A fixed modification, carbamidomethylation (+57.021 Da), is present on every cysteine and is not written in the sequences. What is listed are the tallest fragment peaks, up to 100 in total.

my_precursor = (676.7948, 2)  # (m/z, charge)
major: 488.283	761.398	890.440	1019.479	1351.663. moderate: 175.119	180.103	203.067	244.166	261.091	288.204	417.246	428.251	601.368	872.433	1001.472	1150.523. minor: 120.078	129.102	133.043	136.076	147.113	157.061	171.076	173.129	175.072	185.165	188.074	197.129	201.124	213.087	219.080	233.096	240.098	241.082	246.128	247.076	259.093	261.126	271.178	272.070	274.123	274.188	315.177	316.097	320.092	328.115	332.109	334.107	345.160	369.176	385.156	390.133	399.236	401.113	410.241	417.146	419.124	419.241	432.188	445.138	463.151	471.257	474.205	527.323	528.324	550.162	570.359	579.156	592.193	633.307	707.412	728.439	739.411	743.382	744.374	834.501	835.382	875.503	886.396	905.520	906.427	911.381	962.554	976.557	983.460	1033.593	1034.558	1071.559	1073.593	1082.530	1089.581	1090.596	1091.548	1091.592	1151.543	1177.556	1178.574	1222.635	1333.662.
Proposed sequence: SDMEECIAELR
Match confidence: secure
Modifications: only the fixed ones
Elemental formula: C53H89N15O22S2
Mass error: +0.2 ppm
Intensity explained: 63%
Bonds covered: 9 of 10
Measured neutral mass: 1351.575 Da
Order not fixed by the main ion series: S1-D2
Interpreted peaks:
mz,ion
133.043,imm(C(cam))
175.072,a2
175.119,y1
203.067,b2
219.080,int(DM-CO)
233.096,int(ME-CO)
241.082,int(EE-H2O)
246.128,int(CI-CO)
247.076,int(DM)
259.093,int(EE)
261.091,int(ME)
271.178,y2-NH3
274.123,int(CI)
288.204,y2
316.097,b3-H2O
334.107,b3
345.160,int(CIA)
390.133,int(MEE)
399.236,y3-H2O
401.113,int(EEC-H2O)
417.246,y3
419.124,int(EEC)
445.138,b4-H2O
463.151,b4
471.257,y4-NH3
474.205,int(ECIA)
488.283,y4
550.162,int(MEEC)
592.193,b5
601.368,y5
743.382,y6-H2O
744.374,y6-NH3
761.398,y6
872.433,y7-H2O
890.440,y7
1001.472,y8-H2O
1019.479,y8
1150.523,y9

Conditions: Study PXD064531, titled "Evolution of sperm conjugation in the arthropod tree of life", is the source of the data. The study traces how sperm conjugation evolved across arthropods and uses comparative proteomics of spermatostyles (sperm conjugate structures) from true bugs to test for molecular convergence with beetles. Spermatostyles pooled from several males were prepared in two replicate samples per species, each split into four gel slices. Conditions of this sample: organism: Cuerna striata; material: spermatostyles (pooled from several males); extract: SDS-PAGE gel slice, in-gel tryptic digest; fraction: gel slice 4. Proteins were cut into peptides with trypsin. Spectra were acquired on Orbitrap Fusion Lumos.